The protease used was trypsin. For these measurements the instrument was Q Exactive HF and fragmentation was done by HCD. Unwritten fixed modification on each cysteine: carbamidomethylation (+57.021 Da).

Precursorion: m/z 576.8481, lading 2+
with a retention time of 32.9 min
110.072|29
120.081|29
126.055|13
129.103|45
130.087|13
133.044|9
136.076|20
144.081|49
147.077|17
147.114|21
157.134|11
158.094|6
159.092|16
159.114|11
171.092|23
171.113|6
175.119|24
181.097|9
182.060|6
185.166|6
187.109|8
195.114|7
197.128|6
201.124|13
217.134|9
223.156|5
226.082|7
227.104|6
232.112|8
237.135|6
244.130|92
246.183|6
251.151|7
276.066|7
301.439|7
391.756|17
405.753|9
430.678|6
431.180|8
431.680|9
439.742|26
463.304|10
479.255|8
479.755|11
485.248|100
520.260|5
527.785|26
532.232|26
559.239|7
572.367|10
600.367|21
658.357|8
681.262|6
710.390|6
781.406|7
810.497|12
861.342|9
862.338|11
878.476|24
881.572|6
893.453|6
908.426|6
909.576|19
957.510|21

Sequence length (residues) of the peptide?
The peptide has 10 residues.

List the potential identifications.
VHLLHPIVPQ [near certain]

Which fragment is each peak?
110.07 imm(H)
147.08 y1
227.10 y2-NH3
237.14 b2
244.13 y2
405.75 b7(2+)
463.30 b4
572.37 a5
600.37 b5
810.50 b7
881.57 a8
909.58 b8

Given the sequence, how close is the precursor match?
Referenced to the computed m/z of 576.8480, the error is +0.1 ppm.

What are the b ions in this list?
b2, b4, b5, b7 and b8.

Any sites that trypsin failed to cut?
Missed cleavages: none.